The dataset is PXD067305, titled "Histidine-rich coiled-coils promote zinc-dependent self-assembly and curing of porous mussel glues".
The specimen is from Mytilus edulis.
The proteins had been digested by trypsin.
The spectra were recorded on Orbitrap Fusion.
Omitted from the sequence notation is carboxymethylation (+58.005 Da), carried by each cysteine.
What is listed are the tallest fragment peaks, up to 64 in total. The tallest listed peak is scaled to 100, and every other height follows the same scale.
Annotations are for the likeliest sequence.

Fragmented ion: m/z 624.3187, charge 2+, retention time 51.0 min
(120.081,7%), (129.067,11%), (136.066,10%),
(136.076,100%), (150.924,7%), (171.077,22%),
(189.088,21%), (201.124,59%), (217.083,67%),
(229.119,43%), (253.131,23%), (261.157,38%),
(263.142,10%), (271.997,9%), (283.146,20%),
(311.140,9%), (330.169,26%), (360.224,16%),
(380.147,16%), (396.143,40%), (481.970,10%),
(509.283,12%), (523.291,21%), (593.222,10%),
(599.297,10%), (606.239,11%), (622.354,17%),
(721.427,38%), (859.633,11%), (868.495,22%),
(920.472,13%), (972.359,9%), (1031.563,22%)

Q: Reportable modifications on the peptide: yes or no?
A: No modification to report.

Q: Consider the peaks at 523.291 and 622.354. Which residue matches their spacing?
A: Delta = 99.063; match: valine (V) (residue mass 99.068).

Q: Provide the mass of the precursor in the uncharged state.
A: From (m/z − 1.00728) × 2 we get 1246.623 Da.

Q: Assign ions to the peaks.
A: 261.157 [y2+] | 360.224 [y3+] | 523.291 [y4+] | 622.354 [y5+] | 721.427 [y6+] | 868.495 [y7+] | 1031.563 [y8+] | 217.083 [b2+] | 380.147 [b3+] | 189.088 [a2+] | 263.142 [int VY] | 283.146 [int YF-CO] | 311.140 [int YF] | 120.081 [imm. F] | 136.076 [imm. Y]

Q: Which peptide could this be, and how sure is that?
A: TDYFVVYVNK
Match probability: 99%
Other candidates: -